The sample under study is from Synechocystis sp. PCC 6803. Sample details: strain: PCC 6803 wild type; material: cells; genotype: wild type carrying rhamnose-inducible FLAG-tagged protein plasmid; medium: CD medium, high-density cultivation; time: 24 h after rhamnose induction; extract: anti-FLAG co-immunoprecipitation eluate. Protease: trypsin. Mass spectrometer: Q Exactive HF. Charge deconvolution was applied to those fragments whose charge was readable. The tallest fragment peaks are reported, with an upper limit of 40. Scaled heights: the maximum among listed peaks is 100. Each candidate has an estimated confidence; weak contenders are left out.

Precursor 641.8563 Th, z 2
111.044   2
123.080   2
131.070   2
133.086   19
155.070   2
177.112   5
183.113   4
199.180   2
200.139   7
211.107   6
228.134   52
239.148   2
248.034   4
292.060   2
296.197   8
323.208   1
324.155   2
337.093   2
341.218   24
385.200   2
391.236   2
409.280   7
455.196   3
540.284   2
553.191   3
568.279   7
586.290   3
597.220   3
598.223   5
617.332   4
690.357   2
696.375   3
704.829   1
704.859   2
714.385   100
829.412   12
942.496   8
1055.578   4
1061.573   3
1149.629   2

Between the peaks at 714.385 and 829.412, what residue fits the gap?
The spacing comes out at 115.027. That corresponds to aspartate (D), residue mass 115.027.

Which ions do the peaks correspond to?
200.139 → a2
211.107 → b2-NH3
228.134 → b2
323.208 → b3-H2O
324.155 → int. PPE
341.218 → b3
391.236 → y3
455.196 → int. PPEM
568.279 → int. PPEMI
617.332 → y5
696.375 → y6-H2O
714.385 → y6
829.412 → y7
942.496 → y8
1055.578 → y9

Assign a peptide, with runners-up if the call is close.
- INLLDPPEMIK, almost certain

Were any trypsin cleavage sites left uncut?
Count: 0.

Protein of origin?
Tryptophan--tRNA ligase (trpS, P73655), residues 211 to 221.